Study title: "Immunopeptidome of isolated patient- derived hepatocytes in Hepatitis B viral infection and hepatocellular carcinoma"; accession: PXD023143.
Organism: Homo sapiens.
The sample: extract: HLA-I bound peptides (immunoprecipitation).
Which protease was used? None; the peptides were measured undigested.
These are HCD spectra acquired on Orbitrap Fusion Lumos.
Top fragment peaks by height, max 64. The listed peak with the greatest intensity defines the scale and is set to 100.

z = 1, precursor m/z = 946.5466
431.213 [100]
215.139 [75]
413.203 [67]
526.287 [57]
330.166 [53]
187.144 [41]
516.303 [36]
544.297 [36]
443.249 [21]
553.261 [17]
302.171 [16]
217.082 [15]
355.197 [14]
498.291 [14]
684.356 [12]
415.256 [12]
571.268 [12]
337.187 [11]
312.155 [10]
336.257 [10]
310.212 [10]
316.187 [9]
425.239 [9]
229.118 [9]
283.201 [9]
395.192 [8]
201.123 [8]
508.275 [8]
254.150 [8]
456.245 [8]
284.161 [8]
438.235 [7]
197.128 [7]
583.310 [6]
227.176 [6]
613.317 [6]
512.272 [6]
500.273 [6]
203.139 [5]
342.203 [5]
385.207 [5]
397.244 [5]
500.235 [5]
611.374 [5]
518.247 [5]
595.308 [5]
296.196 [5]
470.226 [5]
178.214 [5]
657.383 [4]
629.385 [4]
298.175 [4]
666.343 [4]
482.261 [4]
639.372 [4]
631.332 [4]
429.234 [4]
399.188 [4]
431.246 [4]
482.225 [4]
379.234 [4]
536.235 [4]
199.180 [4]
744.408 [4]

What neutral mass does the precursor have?
945.539 Da, found by subtracting 1.00728 from the m/z and multiplying the difference by 1.

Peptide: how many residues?
Number of residues: 9.

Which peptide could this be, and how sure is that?
TITDIISAL, probability 0.99

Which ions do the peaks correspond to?
187.144: a2
199.180: II-CO internal
201.123: IS internal
203.139: y2
215.139: b2
217.082: TD internal
227.176: II internal
229.118: DI internal
312.155: ITD-H2O internal
316.187: b3
330.166: ITD internal
342.203: DII internal
413.203: b4-H2O
429.234: DIIS internal
431.213: b4
443.249: ITDI internal
516.303: a5
526.287: b5-H2O
544.297: b5
629.385: a6
639.372: b6-H2O
657.383: b6
744.408: b7

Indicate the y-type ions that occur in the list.
y2.

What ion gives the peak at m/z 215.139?
m/z: 215.139 | Ion: b2 | Description: the first 2 residues (TI), charge 1+

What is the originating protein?
Signal transducer and activator of transcription 5A (STAT5A, P42229), residues 319 to 327; it is shared, with other genes numbering 1.

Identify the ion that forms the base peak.
Peak m/z 431.213 -> b4: the first 4 residues (TITD), charge 1+.